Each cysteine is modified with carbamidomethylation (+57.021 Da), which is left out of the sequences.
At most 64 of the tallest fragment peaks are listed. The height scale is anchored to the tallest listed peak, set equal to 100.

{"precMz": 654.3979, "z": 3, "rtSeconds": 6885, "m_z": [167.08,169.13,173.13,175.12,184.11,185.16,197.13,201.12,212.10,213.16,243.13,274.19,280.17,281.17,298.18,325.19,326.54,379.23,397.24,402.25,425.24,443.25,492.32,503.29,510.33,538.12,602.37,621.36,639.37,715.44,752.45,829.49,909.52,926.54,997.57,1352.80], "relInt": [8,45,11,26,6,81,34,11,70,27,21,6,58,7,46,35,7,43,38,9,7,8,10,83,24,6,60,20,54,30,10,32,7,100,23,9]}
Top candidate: LVPVTVIEIAPNLVTQVR [very strong, 99%]
Calculated monoisotopic mass: 1960.1721 Da
Error: -0.1 ppm
Intensity explained: 90%
Bond coverage: 12 of 17
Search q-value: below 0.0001
Order taken from the database: L1-V2, P3-T5, I7-I9
Peak assignments: 169.13 (VP-CO internal); 173.13 (VT-CO internal); 175.12 (y1); 184.11 (PN-CO internal); 185.16 (a2); 197.13 (VP internal); 201.12 (VT internal); 212.10 (PN internal); 213.16 (b2); 243.13 (IE internal); 274.19 (y2); 280.17 (PVT-H2O internal); 298.18 (PVT internal); 325.19 (PNL internal); 397.24 (VPVT internal); 402.25 (y3); 443.25 (TVIE internal); 492.32 (b5-H2O); 503.29 (y4); 510.33 (b5); 602.37 (y5); 639.37 (PVTVIE internal); 715.44 (y6); 829.49 (y7); 909.52 (y8-NH3); 926.54 (y8); 997.57 (y9); 1352.80 (y12)

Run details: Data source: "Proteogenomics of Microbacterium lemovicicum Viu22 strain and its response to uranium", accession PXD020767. The biological material was derived from Microbacterium sp. LEw-1055. Conditions of this sample: strain: Viu22. Digestion of the proteins employed trypsin. Data were collected on Q Exactive HF.